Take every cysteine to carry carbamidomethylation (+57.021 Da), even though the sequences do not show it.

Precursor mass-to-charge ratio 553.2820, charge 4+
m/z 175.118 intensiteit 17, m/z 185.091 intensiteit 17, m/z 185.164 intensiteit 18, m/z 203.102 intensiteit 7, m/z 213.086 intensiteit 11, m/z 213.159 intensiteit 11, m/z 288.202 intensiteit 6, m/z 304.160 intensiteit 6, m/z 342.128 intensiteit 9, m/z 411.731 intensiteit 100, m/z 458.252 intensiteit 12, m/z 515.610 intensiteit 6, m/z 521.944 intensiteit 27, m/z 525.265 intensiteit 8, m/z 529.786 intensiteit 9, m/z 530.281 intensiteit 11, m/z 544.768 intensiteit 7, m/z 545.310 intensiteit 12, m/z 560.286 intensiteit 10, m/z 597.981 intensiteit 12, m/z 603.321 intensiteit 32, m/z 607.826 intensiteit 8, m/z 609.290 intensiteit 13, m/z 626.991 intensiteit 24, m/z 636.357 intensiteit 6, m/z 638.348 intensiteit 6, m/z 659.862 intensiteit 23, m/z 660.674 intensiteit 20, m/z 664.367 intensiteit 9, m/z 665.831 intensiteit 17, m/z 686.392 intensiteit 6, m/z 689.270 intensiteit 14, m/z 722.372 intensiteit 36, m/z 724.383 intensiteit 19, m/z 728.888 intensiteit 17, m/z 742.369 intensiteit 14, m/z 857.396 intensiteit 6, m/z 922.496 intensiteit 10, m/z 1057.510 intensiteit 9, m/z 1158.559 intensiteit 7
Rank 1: ETTSLDLREVEDYRNTLR 0.90
Theoretical neutral mass: 2209.0975 Da; Mass error: +0.6 ppm; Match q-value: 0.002; From protein: Desmoplakin (DSP, A0A671Y523); Location: 803-820; Taxon: Sparus aurata
Annotated peaks: 175.118 (y1), 288.202 (y2), 411.731 (y6++), 521.944 (y12+++), 560.286 (y13+++), 597.981 (y14+++), 626.991 (y15+++), 660.674 (y16+++), 213.086 (b2-H2O), 203.102 (a2)

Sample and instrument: The sample under study is from Sparus aurata. Experimental condition: material: skin mucus; treatment: hypoxia. Protein cleavage by trypsin. Instrument: Q Exactive.